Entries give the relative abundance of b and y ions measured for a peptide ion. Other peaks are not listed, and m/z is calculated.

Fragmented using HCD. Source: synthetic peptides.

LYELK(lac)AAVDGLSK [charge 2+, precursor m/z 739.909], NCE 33
234.145 368 y_2
277.155 999 b_2
404.250 570 y_4
406.197 575 b_3
519.277 553 y_5
519.281 553 b_4
618.346 283 y_6
689.383 621 y_7
760.420 886 y_8
1073.620 437 y_10
1202.663 453 y_11

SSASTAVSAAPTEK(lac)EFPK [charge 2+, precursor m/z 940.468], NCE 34
147.113 206 y_1
175.071 71 b_2
244.166 272 y_2
246.108 86 b_3
391.234 190 y_3
505.225 78 b_6
520.277 131 y_4
720.393 168 y_5
1047.536 778 y_8
1118.573 463 y_9
1189.610 324 y_10
1276.642 999 y_11
1375.710 533 y_12
1446.747 124 y_13

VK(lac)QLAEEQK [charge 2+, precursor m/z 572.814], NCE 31
147.113 314 y_1
275.171 151 y_2
300.192 999 b_2
302.650 10 y_5++
404.214 101 y_3
428.250 253 b_3
523.280 181 y_8++
533.257 125 y_4
541.334 67 b_4
604.294 321 y_5
612.372 6 b_5
717.378 436 y_6
741.414 14 b_6
845.436 387 y_7
998.515 21 b_8
1045.552 145 y_8